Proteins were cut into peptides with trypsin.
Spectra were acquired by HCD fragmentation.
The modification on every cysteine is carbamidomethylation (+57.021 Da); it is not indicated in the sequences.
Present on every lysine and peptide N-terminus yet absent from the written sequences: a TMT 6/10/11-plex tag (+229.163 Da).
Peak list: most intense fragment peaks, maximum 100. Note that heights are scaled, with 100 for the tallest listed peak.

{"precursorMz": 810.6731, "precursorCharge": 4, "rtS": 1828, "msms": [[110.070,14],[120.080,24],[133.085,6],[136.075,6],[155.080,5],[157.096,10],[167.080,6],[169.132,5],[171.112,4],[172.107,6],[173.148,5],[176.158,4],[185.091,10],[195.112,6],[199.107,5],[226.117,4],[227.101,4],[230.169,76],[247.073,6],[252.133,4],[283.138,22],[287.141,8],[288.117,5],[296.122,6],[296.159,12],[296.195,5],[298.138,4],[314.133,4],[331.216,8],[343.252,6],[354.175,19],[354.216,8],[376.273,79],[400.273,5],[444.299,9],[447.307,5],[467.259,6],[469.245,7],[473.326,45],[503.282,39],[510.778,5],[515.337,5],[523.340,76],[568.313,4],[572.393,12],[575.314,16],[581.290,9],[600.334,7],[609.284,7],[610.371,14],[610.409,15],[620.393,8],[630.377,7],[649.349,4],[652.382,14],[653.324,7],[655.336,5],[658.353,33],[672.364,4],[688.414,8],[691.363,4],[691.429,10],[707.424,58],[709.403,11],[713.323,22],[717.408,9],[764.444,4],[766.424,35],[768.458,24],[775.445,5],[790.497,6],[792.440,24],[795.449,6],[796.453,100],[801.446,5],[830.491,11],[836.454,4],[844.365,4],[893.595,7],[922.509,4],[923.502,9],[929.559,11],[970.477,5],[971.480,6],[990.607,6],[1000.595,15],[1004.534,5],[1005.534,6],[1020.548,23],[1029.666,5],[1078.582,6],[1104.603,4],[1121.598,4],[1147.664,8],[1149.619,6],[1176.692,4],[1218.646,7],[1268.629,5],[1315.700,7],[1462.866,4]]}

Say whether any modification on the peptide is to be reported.
No modifications to list.

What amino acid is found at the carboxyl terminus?
K, that is, lysine.

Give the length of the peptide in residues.
Residues: 26.

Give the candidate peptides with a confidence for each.
LCPPVPGQALMDMVVSPPTPSEPSFK [0.99]

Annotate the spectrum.
376.273 [y_1+] | 523.340 [y_2+] | 610.371 [y_3+] | 707.424 [y_4+] | 354.216 [y_4++] | 923.502 [y_6+] | 1020.548 [y_7+] | 510.778 [y_7++] | 1121.598 [y_8+] | 1218.646 [y_9+] | 1315.700 [y_10+] | 658.353 [y_10++] | 343.252 [b_1+] | 503.282 [b_2+] | 600.334 [b_3+] | 796.453 [b_5+] | 1078.582 [b_8+] | 1149.619 [b_9+] | 649.349 [y_10-H2O++] | 768.458 [a_5+] | 155.080 [int PG] | 157.096 [int SP-CO] | 167.080 [int SP-H2O] | 171.112 [int PT-CO] | 185.091 [int SP] | 195.112 [int PP] | 199.107 [int PT] | 227.101 [int EP] | 247.073 [int MD] | 283.138 [int PGQ] | 296.122 [int PSE-H2O] | 296.159 [int PPT] | 314.133 [int PSE] | 354.175 [int PGQA] | 467.259 [int PGQAL] | 609.284 [int PPTPSE] | 120.080 [immonium F] | 230.169 [cleaved tag]

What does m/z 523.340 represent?
You are looking at y_2+ at m/z 523.340, which corresponds to the last 2 residues (FK), charge 1+.

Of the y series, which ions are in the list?
y1, y2, y3, y4, y6, y7, y8, y9 and y10.

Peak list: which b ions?
b1, b2, b3, b5, b8 and b9.